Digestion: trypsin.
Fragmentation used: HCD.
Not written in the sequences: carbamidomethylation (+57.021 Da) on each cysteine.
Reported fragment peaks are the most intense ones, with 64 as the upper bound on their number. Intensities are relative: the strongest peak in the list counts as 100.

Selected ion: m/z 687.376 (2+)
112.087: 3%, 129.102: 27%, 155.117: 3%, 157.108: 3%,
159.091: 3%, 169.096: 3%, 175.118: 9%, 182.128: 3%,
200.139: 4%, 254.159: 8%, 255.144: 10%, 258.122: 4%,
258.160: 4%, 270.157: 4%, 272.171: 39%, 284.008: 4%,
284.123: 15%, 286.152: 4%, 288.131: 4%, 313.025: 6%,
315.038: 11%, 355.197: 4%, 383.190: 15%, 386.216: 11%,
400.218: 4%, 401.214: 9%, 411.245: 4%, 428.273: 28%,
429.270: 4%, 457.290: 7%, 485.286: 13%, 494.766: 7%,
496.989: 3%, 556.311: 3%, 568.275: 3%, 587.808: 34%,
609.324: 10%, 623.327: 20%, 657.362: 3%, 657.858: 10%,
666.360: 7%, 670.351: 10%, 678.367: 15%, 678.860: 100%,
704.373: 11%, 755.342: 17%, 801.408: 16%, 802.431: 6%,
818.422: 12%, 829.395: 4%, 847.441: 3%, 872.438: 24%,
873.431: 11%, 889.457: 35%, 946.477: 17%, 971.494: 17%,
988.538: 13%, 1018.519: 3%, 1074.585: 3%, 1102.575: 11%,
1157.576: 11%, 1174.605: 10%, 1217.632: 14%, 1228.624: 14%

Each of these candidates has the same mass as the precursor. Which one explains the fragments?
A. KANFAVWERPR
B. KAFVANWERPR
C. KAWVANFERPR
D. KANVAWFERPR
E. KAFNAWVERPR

Answer C: KAWVANFERPR. Ion types: b and y; matched: 9 for A, 9 for B, 16 for C, 10 for D and 9 for E.

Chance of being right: 0.99
Ion assignments: 175.118 -> y1 | 272.171 -> y2 | 428.273 -> y3 | 704.373 -> y5 | 818.422 -> y6 | 889.457 -> y7 | 988.538 -> y8 | 494.766 -> y8^2+ | 1174.605 -> y9 | 587.808 -> y9^2+ | 623.327 -> y10^2+ | 200.139 -> b2 | 386.216 -> b3 | 485.286 -> b4 | 946.477 -> b8 | 1102.575 -> b9 | 157.108 -> y1-H2O | 254.159 -> y2-H2O | 255.144 -> y2-NH3 | 411.245 -> y3-NH3 | 801.408 -> y6-NH3 | 872.438 -> y7-NH3 | 971.494 -> y8-NH3 | 1157.576 -> y9-NH3 | 1228.624 -> y10-NH3 | 182.128 -> b2-H2O | 400.218 -> b7-H2O^2+ | 457.290 -> a4 | 1074.585 -> a9 | 678.367 -> p-H2O^2+ | 678.860 -> p-NH3^2+ | 258.122 -> AW internal | 258.160 -> WV-CO internal | 286.152 -> WV internal | 112.087 -> Imm-R-NH3 | 159.091 -> Imm-W